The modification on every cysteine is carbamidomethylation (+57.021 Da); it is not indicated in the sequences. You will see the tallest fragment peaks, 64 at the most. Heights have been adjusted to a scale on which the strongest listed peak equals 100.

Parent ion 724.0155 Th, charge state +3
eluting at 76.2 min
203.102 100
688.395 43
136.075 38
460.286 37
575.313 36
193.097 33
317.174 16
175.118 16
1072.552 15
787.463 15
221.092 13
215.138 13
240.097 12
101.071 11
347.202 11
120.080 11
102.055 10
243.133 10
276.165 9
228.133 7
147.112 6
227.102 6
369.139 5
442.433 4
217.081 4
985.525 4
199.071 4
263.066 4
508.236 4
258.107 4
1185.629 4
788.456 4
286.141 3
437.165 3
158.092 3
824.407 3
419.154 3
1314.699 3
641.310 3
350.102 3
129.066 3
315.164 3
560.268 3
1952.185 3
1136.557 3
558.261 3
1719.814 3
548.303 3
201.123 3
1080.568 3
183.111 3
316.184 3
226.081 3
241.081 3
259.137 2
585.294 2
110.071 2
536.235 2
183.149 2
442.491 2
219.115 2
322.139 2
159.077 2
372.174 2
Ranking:
* GYTDVQQELSDM(+15.99)VLDLATR | 0.99
Theoretical neutral mass: 2169.0260 Da | Precursor mass error: -0.6 ppm | Backbone bonds with an ion: 12 of 18 | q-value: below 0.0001 | From protein: Elongation factor Ts (tsf, A0AA87TEG1) | Residues: 103-121 | Precursor neutral mass: 2169.025 Da | Residues the ladder does not order: G1-Y2, Q6-L9, S10-M12
Marked peaks:
203.102 100 = ?
688.395 43 = y6
136.075 38 = immonium Y
460.286 37 = y4
575.313 36 = y5
193.097 33 = a2
317.174 16 = ?
175.118 16 = y1
1072.552 15 = y10-64
787.463 15 = y7
221.092 13 = b2
215.138 13 = int. EL-28
240.097 12 = int. QE-18
101.071 11 = immonium Q
347.202 11 = y3
120.080 11 = ?
102.055 10 = immonium E
243.133 10 = int. EL
276.165 9 = y2
228.133 7 = int. VQ
147.112 6 = ?
227.102 6 = ?
369.139 5 = ?
442.433 4 = ?
217.081 4 = int. TD
985.525 4 = y9-64
199.071 4 = int. TD-18
263.066 4 = int. DM(+15.99)
508.236 4 = a5
258.107 4 = int. QE
1185.629 4 = ?
788.456 4 = ?
286.141 3 = ?
437.165 3 = b4
158.092 3 = y1-17
824.407 3 = ?
419.154 3 = b4-18
1314.699 3 = ?
641.310 3 = ?
350.102 3 = int. SDM(+15.99)
129.066 3 = ?
315.164 3 = ?
560.268 3 = y10-17^2
1952.185 3 = ?
1136.557 3 = y10
558.261 3 = ?
1719.814 3 = ?
548.303 3 = ?
201.123 3 = int. LS
1080.568 3 = ?
183.111 3 = int. LS-18
316.184 3 = ?
226.081 3 = ?
241.081 3 = ?
259.137 2 = y2-17
585.294 2 = ?
110.071 2 = ?
536.235 2 = b5
183.149 2 = ?
442.491 2 = ?
219.115 2 = ?
322.139 2 = b3
159.077 2 = ?
372.174 2 = ?

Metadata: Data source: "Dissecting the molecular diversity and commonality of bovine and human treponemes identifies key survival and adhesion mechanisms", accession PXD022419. Experimental condition: material: cell pellet. The digest was prepared with trypsin. MS instrument: Q Exactive.